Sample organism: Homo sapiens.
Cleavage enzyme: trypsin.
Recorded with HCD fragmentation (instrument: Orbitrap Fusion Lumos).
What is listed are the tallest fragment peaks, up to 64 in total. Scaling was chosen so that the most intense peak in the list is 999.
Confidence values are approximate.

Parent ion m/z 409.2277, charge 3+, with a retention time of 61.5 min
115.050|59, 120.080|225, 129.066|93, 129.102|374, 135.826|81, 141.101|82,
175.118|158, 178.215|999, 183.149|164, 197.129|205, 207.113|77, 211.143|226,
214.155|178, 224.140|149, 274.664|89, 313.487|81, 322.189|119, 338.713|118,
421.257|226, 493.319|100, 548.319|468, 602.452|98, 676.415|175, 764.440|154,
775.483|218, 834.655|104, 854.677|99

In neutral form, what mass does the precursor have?
The expression (m/z − 1.00728) × 3 evaluates to 1224.661 Da.

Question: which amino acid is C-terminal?
Arginine, i.e. R.

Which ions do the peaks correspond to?
421.257 is y3, 120.080 is immonium F, 175.118 is y1, 764.440 is y5, 322.189 is y2, 115.050 is b2

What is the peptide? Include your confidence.
GGSFITK[+114.0429]VFR (99%)

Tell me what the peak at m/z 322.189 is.
The annotation at m/z 322.189 is y2, which stands for the last 2 residues (FR), charge 1+.

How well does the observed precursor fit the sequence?
Theoretical m/z 409.2278; mass error -0.2 ppm.

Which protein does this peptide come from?
pre-rRNA 2'-O-ribose RNA methyltransferase FTSJ3 (FTSJ3, Q8IY81), residues 151 to 160.